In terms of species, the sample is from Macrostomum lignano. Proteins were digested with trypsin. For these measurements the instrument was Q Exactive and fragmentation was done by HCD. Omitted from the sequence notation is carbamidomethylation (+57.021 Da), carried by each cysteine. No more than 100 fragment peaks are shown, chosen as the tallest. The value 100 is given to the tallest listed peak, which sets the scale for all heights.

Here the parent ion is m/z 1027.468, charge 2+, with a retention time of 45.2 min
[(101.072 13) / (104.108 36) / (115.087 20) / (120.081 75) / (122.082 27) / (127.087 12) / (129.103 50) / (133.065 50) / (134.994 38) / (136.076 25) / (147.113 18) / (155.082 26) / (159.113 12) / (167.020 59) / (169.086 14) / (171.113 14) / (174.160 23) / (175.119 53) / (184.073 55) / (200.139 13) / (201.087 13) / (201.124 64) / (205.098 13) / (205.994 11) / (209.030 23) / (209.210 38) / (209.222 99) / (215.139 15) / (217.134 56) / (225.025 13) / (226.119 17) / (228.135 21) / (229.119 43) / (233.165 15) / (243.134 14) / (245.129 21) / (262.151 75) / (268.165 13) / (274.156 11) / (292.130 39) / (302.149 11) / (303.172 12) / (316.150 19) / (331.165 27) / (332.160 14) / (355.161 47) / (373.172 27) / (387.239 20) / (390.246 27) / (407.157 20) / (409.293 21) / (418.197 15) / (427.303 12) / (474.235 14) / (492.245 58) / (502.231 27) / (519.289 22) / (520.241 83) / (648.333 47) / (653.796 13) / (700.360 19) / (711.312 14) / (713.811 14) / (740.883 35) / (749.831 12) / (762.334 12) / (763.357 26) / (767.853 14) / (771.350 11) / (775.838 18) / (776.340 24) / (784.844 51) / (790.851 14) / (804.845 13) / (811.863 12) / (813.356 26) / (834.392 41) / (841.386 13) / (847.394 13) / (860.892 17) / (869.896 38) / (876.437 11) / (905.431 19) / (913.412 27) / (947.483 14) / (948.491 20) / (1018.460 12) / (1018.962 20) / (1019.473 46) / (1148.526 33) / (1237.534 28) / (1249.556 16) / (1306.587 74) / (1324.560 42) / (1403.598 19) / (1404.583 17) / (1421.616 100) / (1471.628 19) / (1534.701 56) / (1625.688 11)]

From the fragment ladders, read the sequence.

The uncharged mass of the precursor at m/z 1027.468 (2+) is 2052.921 Da.

y ions: C-terminus first, starting mass water plus a proton (19.018):
y1 147.113: +128.095 = K
y3 390.246: +243.133 = a mass that would fit D + K, or R + S
y4 519.289: +129.043 = E
y5 648.333: +129.044 = E
y6 763.357: +115.024 = D
y7 834.392: +71.035 = A
y8 905.431: +71.039 = A
y9 1019.473: +114.042 = N
y10 1148.526: +129.053 = E
y11 1249.556: +101.030 = T
y12 1306.587: +57.031 = G
y13 1421.616: +115.029 = D
y14 1534.701: +113.085 = L/I
Intact peptide (MH+) less the final y ion: 519.23 = residues left unassigned

b series, reading in from the N-terminus, initial value a proton (1.007):
b2 229.119: +228.112 = a mass that would fit D + L/I, or E + V, or M + P
b3 316.150: +87.031 = S
b4 373.172: +57.022 = G
b5 520.241: +147.069 = F

Partial sequence: [228.112]SGFLDGTENAADEE[243.133]K. Any L could be I.

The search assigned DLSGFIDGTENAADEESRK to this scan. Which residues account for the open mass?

- DL: calculated 228.111, observed 228.112
- SR: calculated 243.133, observed 243.133
The whole peptide comes to 2052.924 Da, against 2052.921 measured.

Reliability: 0.99
Interpreted peaks: F immonium = 120.081; y1-18 = 129.103; y1 = 147.113; a2 = 201.124; b2 = 229.119; int(SGF) = 292.130; b3 = 316.150; b4-18 = 355.161; b4 = 373.172; y3 = 390.246; a5 = 492.245; b5-18 = 502.231; y4 = 519.289; b5 = 520.241; y5 = 648.333; y12^2 = 653.796; y13^2 = 711.312; y6 = 763.357; y14^2 = 767.853; y7 = 834.392; y15^2 = 841.386; y16-18^2 = 860.892; y16^2 = 869.896; y8 = 905.431; y17^2 = 913.412; parent-18^2 = 1018.460; parent-17^2 = 1018.962; y9 = 1019.473; y10 = 1148.526; y11 = 1249.556; y12 = 1306.587; y13-18 = 1403.598; y13-17 = 1404.583; y13 = 1421.616; y14 = 1534.701